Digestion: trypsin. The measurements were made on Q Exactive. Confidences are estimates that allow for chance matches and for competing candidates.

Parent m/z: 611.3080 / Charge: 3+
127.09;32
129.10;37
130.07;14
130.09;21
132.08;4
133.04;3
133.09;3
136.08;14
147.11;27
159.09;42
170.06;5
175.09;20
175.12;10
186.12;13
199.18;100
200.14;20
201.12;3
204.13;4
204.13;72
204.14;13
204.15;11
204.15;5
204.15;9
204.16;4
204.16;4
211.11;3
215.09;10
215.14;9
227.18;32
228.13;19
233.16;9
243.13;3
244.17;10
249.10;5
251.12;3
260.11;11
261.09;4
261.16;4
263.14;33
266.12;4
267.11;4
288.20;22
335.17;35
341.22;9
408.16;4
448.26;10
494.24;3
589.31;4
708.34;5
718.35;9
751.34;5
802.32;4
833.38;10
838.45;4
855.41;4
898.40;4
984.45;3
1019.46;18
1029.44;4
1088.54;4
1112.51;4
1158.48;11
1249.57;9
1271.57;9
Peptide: LLNLEHQEFMEIMGK
Conf.: 99%
PTMs: none
Formula: C81H130N20O24S2
Theoretical neutral mass: 1830.9008 Da
Explained intensity: 46%
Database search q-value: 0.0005
Cleavage: one end was not made by the enzyme
Order not fixed by the main ion series: L4-E5, M10-E11
Interpreted peaks: {"y1-18": 129.10, "y1-17": 130.09, "y1": 147.11, "y2-18": 186.12, "a2": 199.18, "y2": 204.13, "b2": 227.18, "y3": 335.17, "b3": 341.22, "internal EFM": 408.16, "y4": 448.26, "internal NLEH": 494.24, "y6": 708.34, "y7": 855.41, "y8": 984.45, "y9": 1112.51, "y10": 1249.57}